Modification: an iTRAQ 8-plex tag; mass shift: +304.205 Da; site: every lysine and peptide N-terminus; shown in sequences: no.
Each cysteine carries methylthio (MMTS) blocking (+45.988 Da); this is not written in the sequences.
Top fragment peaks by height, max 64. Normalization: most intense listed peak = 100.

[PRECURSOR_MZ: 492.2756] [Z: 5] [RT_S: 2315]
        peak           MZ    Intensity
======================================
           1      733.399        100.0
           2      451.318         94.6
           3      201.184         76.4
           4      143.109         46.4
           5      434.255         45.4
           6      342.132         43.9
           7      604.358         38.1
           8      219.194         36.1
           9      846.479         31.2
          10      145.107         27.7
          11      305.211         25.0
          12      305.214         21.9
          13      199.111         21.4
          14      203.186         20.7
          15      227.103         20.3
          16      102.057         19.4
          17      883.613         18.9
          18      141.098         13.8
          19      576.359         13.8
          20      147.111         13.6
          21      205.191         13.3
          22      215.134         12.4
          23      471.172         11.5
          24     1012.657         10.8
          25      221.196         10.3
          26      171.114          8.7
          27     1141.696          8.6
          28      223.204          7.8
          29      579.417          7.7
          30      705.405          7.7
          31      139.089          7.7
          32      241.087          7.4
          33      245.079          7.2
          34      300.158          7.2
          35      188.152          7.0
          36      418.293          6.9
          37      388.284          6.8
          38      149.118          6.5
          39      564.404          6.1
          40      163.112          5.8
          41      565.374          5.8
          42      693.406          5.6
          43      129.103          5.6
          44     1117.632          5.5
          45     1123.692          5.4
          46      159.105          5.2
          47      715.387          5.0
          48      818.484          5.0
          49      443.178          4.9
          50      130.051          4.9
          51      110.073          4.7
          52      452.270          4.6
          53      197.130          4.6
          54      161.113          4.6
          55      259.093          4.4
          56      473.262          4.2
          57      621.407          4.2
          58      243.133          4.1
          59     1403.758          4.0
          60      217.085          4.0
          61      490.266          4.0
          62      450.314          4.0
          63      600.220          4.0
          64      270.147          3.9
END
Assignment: EGLELPEDEEEKK (prob. 0.99)
Modifications: only the fixed ones; Chemical formula: C86[13C]21H177N24[15N]3O37; Theoretical neutral mass: 2456.3414 Da; Mass error: +0.1 ppm; Share of listed intensity explained: 42%; Cleavages seen: 8 of 12; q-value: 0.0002; Neutral mass: 2456.342 Da; Order taken from the database: G2-L3, P6-E9
Marked peaks: b4+ at 733.399, y1+ at 451.318, b1+ at 434.255, b3+ at 604.358, b5+ at 846.479, cleaved tag at 305.211, y2+ at 883.613, a3+ at 576.359, PEDE internal at 471.172, y3+ at 1012.657, y4+ at 1141.696, a4+ at 705.405, y4-H2O+ at 1123.692, b4-H2O+ at 715.387, a5+ at 818.484, b2-H2O+ at 473.262

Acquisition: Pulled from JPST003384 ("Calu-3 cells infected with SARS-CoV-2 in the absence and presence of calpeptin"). organism=Homo sapiens. Peptides were produced with trypsin as the protease. Note that the instrument was TripleTOF 5600.